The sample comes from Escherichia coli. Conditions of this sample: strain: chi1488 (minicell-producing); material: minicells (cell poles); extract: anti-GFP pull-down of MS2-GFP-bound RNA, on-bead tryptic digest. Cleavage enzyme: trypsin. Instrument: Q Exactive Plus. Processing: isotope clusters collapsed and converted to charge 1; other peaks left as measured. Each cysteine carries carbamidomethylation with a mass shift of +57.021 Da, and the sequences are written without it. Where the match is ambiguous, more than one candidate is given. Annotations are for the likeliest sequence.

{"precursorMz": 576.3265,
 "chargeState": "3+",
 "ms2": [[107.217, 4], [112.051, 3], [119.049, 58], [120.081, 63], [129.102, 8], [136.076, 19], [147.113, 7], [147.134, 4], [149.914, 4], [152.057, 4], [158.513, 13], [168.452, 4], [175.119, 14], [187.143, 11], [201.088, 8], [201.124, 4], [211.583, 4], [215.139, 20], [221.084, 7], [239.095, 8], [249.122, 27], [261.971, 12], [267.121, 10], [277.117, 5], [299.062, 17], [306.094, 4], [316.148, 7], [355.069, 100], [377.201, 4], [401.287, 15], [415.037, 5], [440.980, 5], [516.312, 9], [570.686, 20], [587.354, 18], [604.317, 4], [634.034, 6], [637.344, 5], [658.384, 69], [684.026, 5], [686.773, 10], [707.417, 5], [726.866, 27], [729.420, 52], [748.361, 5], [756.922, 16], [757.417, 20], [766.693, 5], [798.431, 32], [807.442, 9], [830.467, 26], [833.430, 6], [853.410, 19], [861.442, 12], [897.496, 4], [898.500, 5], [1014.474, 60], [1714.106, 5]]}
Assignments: 175.119 -> y1, 401.287 -> y3, 516.312 -> y4, 587.354 -> y5, 658.384 -> y6, 729.420 -> y7, 830.467 -> y8, 756.922 -> y14++, 807.442 -> y15++, 215.139 -> b2, 798.431 -> b7, 897.496 -> b8, 187.143 -> a2, 757.417 -> y14++ M+1, 898.500 -> b8 M+1
Proposed peptide: LTGRPICVTAAADILR (firm)
Modified residues: only the fixed ones
Formula: C74H131N23O22S
Calculated mass: 1725.9560 Da
Backbone bonds with an ion: 10 of 15
Source protein: PhoH-like protein (ybeZ, P0A9K5)
Organism: Escherichia coli